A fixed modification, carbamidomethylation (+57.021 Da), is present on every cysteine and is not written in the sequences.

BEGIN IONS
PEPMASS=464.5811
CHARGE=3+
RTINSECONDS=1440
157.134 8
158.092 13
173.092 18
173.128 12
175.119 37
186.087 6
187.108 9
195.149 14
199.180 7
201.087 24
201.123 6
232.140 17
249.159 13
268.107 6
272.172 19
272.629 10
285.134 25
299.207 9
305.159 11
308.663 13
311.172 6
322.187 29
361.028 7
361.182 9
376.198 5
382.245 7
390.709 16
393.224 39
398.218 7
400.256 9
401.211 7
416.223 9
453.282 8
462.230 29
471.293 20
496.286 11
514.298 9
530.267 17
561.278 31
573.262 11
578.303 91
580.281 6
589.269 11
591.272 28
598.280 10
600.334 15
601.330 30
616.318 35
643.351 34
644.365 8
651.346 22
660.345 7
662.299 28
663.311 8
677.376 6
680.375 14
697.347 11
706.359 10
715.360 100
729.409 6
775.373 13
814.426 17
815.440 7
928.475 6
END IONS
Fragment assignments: 175.119 = y1 | 322.187 = y2 | 393.224 = y3 | 578.303 = y5 | 677.376 = y6 | 299.207 = b3 | 400.256 = b4 | 471.293 = b5 | 600.334 = b6 | 715.360 = b7 | 814.426 = b8 | 928.475 = b9 | 158.092 = y1-NH3 | 305.159 = y2-NH3 | 376.198 = y3-NH3 | 561.278 = y5-NH3 | 660.345 = y6-NH3 | 775.373 = y7-NH3 | 382.245 = b4-H2O | 453.282 = b5-H2O | 697.347 = b7-H2O | 173.092 = internal TA | 186.087 = internal NA | 201.087 = internal AE
Sequence: KGITAEDVNAAFR (confidence 99%)
Monoisotopic mass: 1390.7205 Da | Matched intensity: 49% | Cleavages seen: 10 of 12 | Measured neutral mass: 1390.721 Da | Residues whose order the peaks leave open: K1-I3

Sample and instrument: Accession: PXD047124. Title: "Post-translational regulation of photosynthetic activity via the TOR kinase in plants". The material is from Nicotiana benthamiana. The study asks how TOR kinase regulates the chloroplast ppGpp synthase RSH3. Proteomic runs in Nicotiana benthamiana leaves test proximity labelling of proteins by TurboID-LST8 against a TurboID-YFP control (with or without co-expressed RSH3-GFP, 30 min or 2 h biotin). They also map phosphosites on immunoprecipitated RSH3 N-terminal region-GFP after TOR inhibition with AZD-8055 or a mock control. Conditions of this sample: material: leaf; treatment: biotin labelling; time: 30 min; extract: streptavidin enrichment of biotinylated proteins. Proteolysis was carried out with trypsin. MS instrument: Q Exactive | fragmentation: HCD.